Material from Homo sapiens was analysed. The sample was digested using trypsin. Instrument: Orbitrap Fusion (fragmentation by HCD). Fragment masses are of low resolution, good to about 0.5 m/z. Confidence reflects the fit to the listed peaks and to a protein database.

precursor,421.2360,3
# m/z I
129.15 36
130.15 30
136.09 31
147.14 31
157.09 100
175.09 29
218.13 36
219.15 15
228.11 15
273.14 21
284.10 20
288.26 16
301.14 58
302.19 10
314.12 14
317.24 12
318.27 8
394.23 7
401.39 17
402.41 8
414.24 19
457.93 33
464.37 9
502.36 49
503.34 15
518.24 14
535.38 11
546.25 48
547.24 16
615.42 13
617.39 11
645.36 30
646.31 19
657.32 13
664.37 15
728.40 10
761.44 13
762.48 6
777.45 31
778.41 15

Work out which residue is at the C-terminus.
Arginine (R)

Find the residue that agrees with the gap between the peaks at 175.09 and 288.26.
Peak-to-peak difference 113.17; matches leucine or isoleucine (L/I), residue mass 113.08.

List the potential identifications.
EEAKAKM[Oxidation]GLLR
Est. probability: 95%

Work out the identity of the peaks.
175.09	y1
288.26	y2
401.39	y3
502.36	y9++
657.32	b6
157.09	y1-H2O
535.38	b10-H2O++

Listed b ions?
b6.